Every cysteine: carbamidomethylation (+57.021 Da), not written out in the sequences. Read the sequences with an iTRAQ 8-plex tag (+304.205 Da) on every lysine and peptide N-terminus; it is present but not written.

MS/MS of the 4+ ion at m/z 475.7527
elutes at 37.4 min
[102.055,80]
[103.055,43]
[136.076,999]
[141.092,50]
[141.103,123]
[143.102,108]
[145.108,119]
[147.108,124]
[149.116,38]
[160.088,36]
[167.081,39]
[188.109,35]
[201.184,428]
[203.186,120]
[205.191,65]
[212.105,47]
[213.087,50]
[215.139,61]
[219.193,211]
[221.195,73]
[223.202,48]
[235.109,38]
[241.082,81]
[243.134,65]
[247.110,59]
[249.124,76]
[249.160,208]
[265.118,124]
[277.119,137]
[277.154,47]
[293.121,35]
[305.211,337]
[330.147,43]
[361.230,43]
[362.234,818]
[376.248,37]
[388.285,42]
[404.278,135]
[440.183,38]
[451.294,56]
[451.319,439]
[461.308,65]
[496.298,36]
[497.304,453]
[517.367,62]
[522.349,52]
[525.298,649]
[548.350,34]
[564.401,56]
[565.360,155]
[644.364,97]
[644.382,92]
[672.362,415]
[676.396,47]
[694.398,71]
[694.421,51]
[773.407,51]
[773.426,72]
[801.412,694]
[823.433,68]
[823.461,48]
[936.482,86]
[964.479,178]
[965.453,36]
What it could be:
1) GYFEYIEENK, very strong, 99%
Mods: only the fixed ones
Chemical formula: C74[13C]14H130N18[15N]2O26
Precursor mass error: -3.1 ppm
Explained intensity: 67%
Bonds covered: 9 of 9
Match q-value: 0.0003
Source protein: Heterogeneous nuclear ribonucleoprotein U (Hnrnpu, Q8VEK3)
Precursor neutral mass: 1898.982 Da
Order not fixed by the main ion series: none
Assignments: 451.319 y1, 565.360 y2, 694.398 y3, 823.433 y4, 362.234 b1, 525.298 b2, 672.362 b3, 801.412 b4, 964.479 b5, 676.396 y3-H2O, 497.304 a2, 644.364 a3, 936.482 a5, 215.139 int IE-CO, 243.134 int IE, 249.124 int FE-CO, 249.160 int YI-CO, 277.119 int FE, 277.154 int YI, 440.183 int YFE, 102.055 E immonium, 136.076 Y immonium, 305.211 cleaved tag

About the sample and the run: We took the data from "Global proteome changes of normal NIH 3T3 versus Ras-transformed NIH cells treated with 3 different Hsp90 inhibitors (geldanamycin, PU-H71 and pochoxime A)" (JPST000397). The sample was obtained from Mus musculus. Cell pellets after 24 h inhibitor or DMSO treatment; tryptic digestion, iTRAQ 8-plex labelling, peptide fractionation, LC-MS/MS on TripleTOF 5600, quantification with ProteinPilot. Sample details: material: cultured fibroblast cells; time: 24 h treatment; medium: DMEM with 10% fetal bovine serum; mixed in run: normal NIH-3T3 and Ras-transformed NIH-3T3 cells treated with vehicle (DMSO), geldanamycin, PU-H71 or pochoxime A. Protein digestion was performed with trypsin. Instrument: TripleTOF 5600.